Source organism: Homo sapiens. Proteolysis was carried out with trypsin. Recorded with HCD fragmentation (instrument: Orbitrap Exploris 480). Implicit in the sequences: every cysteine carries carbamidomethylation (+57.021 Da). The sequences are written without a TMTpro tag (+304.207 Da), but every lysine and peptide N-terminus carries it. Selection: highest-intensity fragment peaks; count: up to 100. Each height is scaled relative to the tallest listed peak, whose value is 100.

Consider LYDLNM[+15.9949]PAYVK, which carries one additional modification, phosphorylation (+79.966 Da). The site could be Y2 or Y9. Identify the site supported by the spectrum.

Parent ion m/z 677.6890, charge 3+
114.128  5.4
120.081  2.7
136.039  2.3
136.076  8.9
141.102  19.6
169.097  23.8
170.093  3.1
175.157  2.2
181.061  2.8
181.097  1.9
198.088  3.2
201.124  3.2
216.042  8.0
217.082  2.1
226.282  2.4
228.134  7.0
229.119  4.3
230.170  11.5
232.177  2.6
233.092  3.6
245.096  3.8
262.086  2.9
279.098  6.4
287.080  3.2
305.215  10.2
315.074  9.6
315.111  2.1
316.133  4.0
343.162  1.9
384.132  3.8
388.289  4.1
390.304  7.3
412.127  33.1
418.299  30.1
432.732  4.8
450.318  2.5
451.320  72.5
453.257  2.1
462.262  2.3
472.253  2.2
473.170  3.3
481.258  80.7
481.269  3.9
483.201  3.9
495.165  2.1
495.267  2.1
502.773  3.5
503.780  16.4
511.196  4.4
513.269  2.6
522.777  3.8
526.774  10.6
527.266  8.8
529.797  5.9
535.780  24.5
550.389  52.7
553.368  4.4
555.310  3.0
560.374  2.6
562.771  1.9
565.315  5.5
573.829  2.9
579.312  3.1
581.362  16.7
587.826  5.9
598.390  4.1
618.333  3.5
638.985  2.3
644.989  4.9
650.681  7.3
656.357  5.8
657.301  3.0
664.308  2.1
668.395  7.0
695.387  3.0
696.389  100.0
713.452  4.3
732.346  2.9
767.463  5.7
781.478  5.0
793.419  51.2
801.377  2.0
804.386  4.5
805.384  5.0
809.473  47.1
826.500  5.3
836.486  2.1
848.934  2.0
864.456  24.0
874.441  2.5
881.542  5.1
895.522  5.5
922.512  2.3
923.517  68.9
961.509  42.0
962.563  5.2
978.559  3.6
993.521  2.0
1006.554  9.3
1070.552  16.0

Y9 accounts for y5^2 at 481.258, b3 at 696.389 and b5 at 923.517, which Y2 cannot do. The peptide is LYDLNM[+15.9949]PAY[+79.9663]VK; the site is Y9.

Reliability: near certain
Identified fragments: 136.08 = immonium Y, 141.10 = internal PA-28, 169.10 = internal PA, 201.12 = internal DL-28, 216.04 = immonium Y(ph), 228.13 = internal LN, 229.12 = internal DL, 245.10 = internal M[+15.9949]P, 262.09 = internal NM[+15.9949], 279.10 = internal YD, 287.08 = internal AY[+79.9663]-28, 305.22 = cleaved tag, 315.07 = internal AY[+79.9663], 316.13 = internal M[+15.9949]PA, 343.16 = internal DLN, 390.30 = a1, 412.13 = internal PAY[+79.9663], 418.30 = b1, 432.73 = y4^2, 451.32 = y1, 481.26 = y5^2, 511.20 = internal PAY[+79.9663]V, 550.39 = y2, 553.37 = a2, 581.36 = b2, 656.36 = precursor-64^3, 668.40 = a3, 696.39 = b3, 781.48 = a4, 793.42 = y3, 809.47 = b4, 864.46 = y4, 895.52 = a5, 923.52 = b5, 961.51 = y5, 1006.55 = b6-64, 1070.55 = b6